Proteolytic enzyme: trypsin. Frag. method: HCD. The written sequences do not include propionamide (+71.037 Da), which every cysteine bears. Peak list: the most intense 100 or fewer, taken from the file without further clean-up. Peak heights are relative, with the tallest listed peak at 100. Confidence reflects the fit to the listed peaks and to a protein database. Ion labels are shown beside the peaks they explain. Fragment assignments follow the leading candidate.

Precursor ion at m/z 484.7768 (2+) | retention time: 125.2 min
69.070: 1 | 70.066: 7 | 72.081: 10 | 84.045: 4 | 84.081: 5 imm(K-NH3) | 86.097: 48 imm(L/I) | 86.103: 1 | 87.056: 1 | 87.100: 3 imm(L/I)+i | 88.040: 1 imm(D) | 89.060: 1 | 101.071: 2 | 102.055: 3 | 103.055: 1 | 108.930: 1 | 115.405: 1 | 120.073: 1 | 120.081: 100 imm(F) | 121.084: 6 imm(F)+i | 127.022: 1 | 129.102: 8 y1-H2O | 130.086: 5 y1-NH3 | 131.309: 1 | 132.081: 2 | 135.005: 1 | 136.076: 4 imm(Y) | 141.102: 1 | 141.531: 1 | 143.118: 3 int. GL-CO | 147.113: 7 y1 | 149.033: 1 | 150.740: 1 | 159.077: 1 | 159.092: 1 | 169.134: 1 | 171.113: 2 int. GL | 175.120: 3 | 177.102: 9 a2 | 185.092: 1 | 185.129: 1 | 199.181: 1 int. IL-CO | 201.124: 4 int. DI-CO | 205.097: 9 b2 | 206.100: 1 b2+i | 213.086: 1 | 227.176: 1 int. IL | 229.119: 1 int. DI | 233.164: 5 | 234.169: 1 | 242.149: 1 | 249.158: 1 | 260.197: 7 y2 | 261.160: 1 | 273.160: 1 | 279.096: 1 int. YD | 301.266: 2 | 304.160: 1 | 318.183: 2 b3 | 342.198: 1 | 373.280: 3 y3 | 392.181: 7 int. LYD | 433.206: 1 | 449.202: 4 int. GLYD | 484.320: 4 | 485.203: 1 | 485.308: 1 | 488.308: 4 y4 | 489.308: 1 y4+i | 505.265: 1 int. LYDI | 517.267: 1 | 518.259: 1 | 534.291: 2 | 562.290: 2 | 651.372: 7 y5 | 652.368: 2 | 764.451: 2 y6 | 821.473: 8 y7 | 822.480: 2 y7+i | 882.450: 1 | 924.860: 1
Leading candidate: FGLYDILK (confidence 0.99)
Modified residues: none | Calculated mass: 967.5379 Da | Error: +1.2 ppm | Bonds covered: 7 of 7 | From protein: Uncharacterized protein (PANT1444_LOCUS6264, A0A7S0ECQ1) | Precursor neutral mass: 967.539 Da | Order taken from the database: none